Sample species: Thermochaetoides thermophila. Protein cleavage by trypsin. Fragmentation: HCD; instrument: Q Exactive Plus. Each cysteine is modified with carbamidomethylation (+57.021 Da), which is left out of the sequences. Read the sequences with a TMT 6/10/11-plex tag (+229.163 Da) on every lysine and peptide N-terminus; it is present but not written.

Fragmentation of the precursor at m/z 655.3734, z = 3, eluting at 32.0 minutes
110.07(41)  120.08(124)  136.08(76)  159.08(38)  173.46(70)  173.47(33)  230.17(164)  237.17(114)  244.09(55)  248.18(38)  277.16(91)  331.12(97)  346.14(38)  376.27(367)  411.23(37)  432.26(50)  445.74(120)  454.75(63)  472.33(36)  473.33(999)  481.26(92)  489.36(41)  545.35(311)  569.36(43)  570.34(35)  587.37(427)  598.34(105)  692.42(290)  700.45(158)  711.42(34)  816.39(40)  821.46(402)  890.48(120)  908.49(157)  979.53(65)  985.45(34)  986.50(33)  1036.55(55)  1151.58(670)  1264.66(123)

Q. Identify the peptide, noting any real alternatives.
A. TTIFESAGDLLNPK (0.99)

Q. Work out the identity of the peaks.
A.
y2: 473.33
b9: 1151.58
y3: 587.37
b5: 821.46
y1: 376.27
b3: 545.35
b4: 692.42
whole tag: 230.17
y4: 700.45
b6: 908.49
F immonium: 120.08
b10: 1264.66
b6-H2O: 890.48
y2++: 237.17
internal SAGD: 331.12
b7: 979.53
b8: 1036.55
internal AGD: 244.09
b2: 432.26
y3-H2O: 569.36
internal SA: 159.08
y3-NH3: 570.34

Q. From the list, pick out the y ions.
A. y1, y2, y3 and y4.

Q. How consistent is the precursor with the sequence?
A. Theoretical m/z = 655.3750, thus error = -2.5 ppm.

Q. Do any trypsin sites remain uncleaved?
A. Zero missed sites.